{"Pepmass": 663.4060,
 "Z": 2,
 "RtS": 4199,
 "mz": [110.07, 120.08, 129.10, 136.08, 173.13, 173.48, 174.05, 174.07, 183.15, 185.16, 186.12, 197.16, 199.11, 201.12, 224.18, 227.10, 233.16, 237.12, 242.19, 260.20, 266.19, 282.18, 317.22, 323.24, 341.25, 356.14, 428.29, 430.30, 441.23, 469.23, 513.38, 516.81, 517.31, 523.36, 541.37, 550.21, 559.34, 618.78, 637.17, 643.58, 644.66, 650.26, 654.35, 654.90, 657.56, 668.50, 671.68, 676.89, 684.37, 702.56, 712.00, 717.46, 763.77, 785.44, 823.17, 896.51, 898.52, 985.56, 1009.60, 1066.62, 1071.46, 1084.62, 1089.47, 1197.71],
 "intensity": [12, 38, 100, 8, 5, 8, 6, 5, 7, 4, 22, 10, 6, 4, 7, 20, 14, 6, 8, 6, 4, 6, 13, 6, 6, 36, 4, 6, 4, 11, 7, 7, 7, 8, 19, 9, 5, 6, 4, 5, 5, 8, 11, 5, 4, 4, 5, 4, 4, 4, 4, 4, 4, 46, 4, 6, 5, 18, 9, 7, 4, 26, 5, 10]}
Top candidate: KLVSIPEEIGKL (confidence 99%)
Modifications: none
Calculated monoisotopic mass: 1324.7966 Da
Matched intensity: 42%
Backbone bonds with an ion: 9 of 11
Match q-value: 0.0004
From protein: Leucine-rich repeat and calponin homology domain-containing protein 2 (LRCH2, Q5VUJ6)
Residues: 190-201
Precursor neutral mass: 1324.797 Da
Residues whose order the peaks leave open: P6-E7, K11-L12
Peaks accounted for: 260.20 = y2 | 317.22 = y3 | 430.30 = y4 | 559.34 = y5 | 785.44 = y7 | 898.52 = y8 | 985.56 = y9 | 1084.62 = y10 | 1197.71 = y11 | 242.19 = b2 | 341.25 = b3 | 428.29 = b4 | 541.37 = b5 | 896.51 = b8 | 1009.60 = b9 | 1066.62 = b10 | 224.18 = b2-H2O | 323.24 = b3-H2O | 523.36 = b5-H2O | 513.38 = a5 | 654.90 = prec-NH3^2 | 356.14 = int(PEE) | 469.23 = int(IPEE) | 654.35 = int(PEEIGK)

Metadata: Sample: Homo sapiens. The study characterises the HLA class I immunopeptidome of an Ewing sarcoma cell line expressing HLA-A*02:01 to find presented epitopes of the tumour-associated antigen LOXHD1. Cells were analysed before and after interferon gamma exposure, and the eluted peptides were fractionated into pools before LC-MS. Experimental condition: run type: fraction series; strain: SK-N-MC expressing HLA-A*02:01; material: cells; health: Ewing sarcoma; treatment: interferon gamma; dose: 100 IU/mL; time: 24 h; extract: HLA class I peptides (bb7.2 immunoprecipitation); fraction: 7. The peptides under study were measured in the absence of a protease digestion step. The instrument was Orbitrap Fusion, and the fragmentation method was HCD.